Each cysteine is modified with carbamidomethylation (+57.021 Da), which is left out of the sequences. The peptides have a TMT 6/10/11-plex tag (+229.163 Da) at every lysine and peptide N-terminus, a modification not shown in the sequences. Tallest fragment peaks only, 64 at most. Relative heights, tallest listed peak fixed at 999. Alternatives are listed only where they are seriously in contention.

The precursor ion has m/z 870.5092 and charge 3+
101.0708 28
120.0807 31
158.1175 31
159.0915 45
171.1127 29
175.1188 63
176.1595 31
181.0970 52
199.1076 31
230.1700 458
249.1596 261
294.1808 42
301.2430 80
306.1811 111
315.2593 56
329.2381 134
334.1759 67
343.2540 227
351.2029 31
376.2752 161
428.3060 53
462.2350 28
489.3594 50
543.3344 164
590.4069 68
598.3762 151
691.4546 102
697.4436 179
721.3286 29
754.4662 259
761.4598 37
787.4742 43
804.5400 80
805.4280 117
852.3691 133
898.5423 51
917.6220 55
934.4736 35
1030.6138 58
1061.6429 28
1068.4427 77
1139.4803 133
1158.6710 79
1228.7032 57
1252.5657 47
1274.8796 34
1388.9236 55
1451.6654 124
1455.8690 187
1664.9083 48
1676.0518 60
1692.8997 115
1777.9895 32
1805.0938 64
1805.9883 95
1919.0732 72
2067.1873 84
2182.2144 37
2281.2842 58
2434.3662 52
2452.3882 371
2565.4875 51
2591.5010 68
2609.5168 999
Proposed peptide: VVDFDETWNKLLTTIK
Probability correct: 0.99
Could also be: -
PTMs: only the fixed ones | Theoretical neutral mass: 2608.5085 Da | Explained intensity: 51% | Cleavages seen: 13 of 15 | Species: Homo sapiens | Neutral mass: 2608.506 Da
Peak labels: 120.0807 Imm-F, 159.0915 Imm-W, 230.1700 cleaved tag, 301.2430 a1+, 329.2381 b1+, 376.2752 y1+, 428.3060 b2+, 489.3594 y2+, 543.3344 b3+, 590.4069 y3+, 691.4546 y4+, 804.5400 y5+, 805.4280 b5+, 917.6220 y6+, 934.4736 b6+, 1274.8796 y7+, 1388.9236 y8+, 1664.9083 a10+, 1676.0518 y10+, 1692.8997 b10+, 1777.9895 a11+, 1805.0938 y11+, 1805.9883 b11+, 1919.0732 b12+, 2067.1873 y13+, 2182.2144 y14+, 2281.2842 y15+, 2609.5168 precursor+

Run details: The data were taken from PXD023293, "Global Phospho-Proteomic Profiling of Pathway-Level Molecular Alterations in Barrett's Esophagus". Species: Homo sapiens. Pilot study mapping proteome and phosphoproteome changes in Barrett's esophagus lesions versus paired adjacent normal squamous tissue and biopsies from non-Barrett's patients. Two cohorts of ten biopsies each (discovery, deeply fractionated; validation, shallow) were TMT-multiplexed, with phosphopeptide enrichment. The sample: material: esophageal biopsy; multiplexed: Barrett's esophagus, paired adjacent normal and non-Barrett's control biopsies. Protease: trypsin. Mass spectrometer: Q Exactive HF-X. Fragments with a clear isotope pattern were recalculated as singly charged ions.